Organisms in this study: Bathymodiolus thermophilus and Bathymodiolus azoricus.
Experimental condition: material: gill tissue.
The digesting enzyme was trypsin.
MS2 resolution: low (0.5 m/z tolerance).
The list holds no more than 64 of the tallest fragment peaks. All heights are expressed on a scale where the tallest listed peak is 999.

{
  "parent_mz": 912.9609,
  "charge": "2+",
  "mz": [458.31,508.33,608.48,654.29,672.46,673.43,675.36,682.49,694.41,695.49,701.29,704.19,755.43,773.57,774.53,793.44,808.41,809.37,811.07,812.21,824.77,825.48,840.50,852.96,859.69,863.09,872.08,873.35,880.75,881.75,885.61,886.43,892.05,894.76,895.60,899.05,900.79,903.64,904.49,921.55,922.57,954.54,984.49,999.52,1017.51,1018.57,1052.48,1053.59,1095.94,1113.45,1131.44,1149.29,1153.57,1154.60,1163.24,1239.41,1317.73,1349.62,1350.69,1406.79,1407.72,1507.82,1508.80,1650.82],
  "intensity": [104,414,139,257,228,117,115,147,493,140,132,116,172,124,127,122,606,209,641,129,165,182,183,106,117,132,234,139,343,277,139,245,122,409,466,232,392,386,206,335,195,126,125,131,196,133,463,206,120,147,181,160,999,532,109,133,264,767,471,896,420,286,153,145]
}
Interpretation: GM[Oxidation]LTGPVTMLNWSFVR
Est. probability: 99%
Modified residues: oxidation on M2
Formula: C82H129N21O22S2
Precursor mass error: +0.5 ppm
Explained intensity: 63%
Bonds covered: 11 of 15
Precursor neutral mass: 1823.907 Da
Order not shown by the fragments: G1-M2, P6-V7, S13-V15
Ions assigned: 508.33 (y4); 694.41 (y5); 808.41 (y6); 921.55 (y7); 1052.48 (y8); 1153.57 (y9); 1349.62 (y11); 675.36 (y11++); 1406.79 (y12); 704.19 (y12++); 1507.82 (y13); 811.07 (y14++); 672.46 (b7); 773.57 (b8); 1017.51 (b10); 1317.73 (b12); 1650.82 (b15); 458.31 (b5-H2O); 654.29 (b7-H2O); 755.43 (b8-H2O); 886.43 (b9-H2O); 999.52 (b10-H2O); 673.43 (b7 isotope); 695.49 (y5 isotope); 809.37 (y6 isotope); 922.57 (y7 isotope); 1018.57 (b10 isotope); 1053.59 (y8 isotope); 1154.60 (y9 isotope); 1350.69 (y11 isotope); 1407.72 (y12 isotope); 1508.80 (y13 isotope)